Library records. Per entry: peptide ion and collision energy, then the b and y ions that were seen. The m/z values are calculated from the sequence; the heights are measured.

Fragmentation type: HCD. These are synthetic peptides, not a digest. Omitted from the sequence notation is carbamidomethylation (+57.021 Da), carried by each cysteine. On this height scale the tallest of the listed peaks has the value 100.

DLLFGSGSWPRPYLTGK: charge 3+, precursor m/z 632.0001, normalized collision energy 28
147.113 | 3.7 y1
204.134 | 4.8 y2
229.118 | 41.3 b2
305.182 | 5.3 y3
342.202 | 16.1 b3
418.266 | 0.6 y4
466.272 | 0.7 y8^2
489.271 | 1.6 b4
559.311 | 1.6 y9^2
602.827 | 1.1 y10^2
631.338 | 27.3 y11^2
674.854 | 10.6 y12^2
678.382 | 2.2 y6
703.365 | 73.8 y13^2
776.899 | 100.0 y14^2
795.409 | 0.7 b14^2
833.441 | 34.6 y15^2
931.536 | 7.9 y8
1117.615 | 1.7 y9

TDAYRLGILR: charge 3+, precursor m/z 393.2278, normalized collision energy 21
175.119 | 0.9 y1
217.082 | 14.0 b2
288.119 | 1.1 b3
288.203 | 1.1 y2
304.145 | 0.5 b5^2
360.687 | 0.4 b6^2
364.250 | 2.7 y6^2
389.198 | 0.2 b7^2
401.287 | 0.8 y3
445.782 | 14.9 y7^2
458.309 | 2.1 y4
481.301 | 100.0 y8^2
538.814 | 64.4 y9^2
571.393 | 0.8 y5
607.283 | 0.2 b5
777.389 | 0.2 b7

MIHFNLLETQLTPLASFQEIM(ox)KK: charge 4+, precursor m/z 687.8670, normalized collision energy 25
147.113 | 2.8 y1
245.132 | 1.5 b2
275.208 | 1.3 y2
378.697 | 7.2 b6^2
382.191 | 3.8 b3
422.243 | 3.7 y3
435.239 | 8.7 b7^2
436.572 | 6.0 y11^3
470.252 | 2.9 y7^2
470.255 | 2.9 y12^3
499.760 | 14.6 b8^2
529.259 | 2.8 b4
535.327 | 2.3 y4
549.287 | 3.8 y9^2
550.284 | 14.9 b9^2
550.636 | 3.0 y14^3
584.318 | 16.8 y15^3
614.313 | 14.5 b10^2
643.302 | 8.0 b5
654.355 | 81.6 y11^2
664.370 | 1.4 y5
670.855 | 7.4 b11^2
704.879 | 96.3 y12^2
721.379 | 4.9 b12^2
756.386 | 57.1 b6
761.421 | 100.0 y13^2
792.428 | 2.8 y6
825.450 | 35.7 y14^2
826.447 | 16.5 b14^2
835.445 | 2.2 y21^3
869.470 | 30.0 b7
875.974 | 50.6 y15^2
939.497 | 3.0 y7
940.495 | 42.7 y16^2
997.037 | 2.8 y17^2
998.513 | 32.7 b8
1026.529 | 4.6 y8
1053.579 | 1.1 y18^2
1097.566 | 3.0 y9
1099.560 | 5.5 b9
1227.619 | 5.8 b10
1307.703 | 9.0 y11
1408.750 | 1.3 y12

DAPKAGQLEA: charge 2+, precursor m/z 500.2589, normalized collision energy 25
187.071 | 26.8 b2
219.098 | 11.7 y2
284.124 | 1.5 b3
332.182 | 5.2 y3
334.672 | 6.7 b7^2
391.214 | 12.1 b8^2
407.227 | 100.0 y8^2
412.219 | 0.7 b4
442.745 | 1.4 y9^2
455.735 | 12.2 b9^2
540.278 | 1.5 b6
588.299 | 2.2 y6
668.336 | 44.8 b7
716.394 | 3.7 y7
781.420 | 43.5 b8
813.446 | 43.0 y8
910.463 | 4.4 b9

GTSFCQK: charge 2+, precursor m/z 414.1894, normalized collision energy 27
147.113 | 13.8 y1
159.076 | 26.5 b2
275.171 | 9.9 y2
291.639 | 2.6 y4^2
335.155 | 6.5 y5^2
385.679 | 2.1 y6^2
435.202 | 46.9 y3
582.270 | 37.4 y4
669.302 | 100.0 y5